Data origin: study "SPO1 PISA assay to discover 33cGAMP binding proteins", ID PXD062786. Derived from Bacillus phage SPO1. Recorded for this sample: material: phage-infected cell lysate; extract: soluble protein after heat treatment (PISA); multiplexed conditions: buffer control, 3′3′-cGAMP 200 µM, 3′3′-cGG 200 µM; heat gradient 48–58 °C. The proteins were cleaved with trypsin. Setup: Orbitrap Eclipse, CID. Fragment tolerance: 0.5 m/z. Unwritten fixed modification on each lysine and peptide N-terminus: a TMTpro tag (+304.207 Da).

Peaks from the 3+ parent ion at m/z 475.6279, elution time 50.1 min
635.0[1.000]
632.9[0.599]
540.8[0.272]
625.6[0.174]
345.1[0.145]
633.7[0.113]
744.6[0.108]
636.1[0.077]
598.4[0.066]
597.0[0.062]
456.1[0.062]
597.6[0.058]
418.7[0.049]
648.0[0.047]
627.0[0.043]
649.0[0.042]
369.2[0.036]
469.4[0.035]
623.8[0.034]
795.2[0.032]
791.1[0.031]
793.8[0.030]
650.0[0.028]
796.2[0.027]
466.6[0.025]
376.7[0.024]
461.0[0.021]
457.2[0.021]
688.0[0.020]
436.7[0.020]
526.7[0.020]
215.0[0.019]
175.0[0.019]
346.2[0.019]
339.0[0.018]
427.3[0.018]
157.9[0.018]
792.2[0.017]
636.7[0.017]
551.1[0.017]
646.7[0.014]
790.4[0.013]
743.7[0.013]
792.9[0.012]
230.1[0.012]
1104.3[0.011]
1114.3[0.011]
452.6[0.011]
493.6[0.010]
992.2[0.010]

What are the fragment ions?
369.2: b1++, 540.8: b4++, 597.6: b5++, 625.6: b6++, 345.1: y3 or y6++

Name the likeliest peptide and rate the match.
KVDELGR (confidence 0.90)

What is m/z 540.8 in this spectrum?
m/z 540.8 is labelled b4++, which refers to the first 4 residues (KVDE), charge 2+.

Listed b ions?
b1, b4, b5 and b6.

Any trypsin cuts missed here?
Yes: after K1 (1 in all).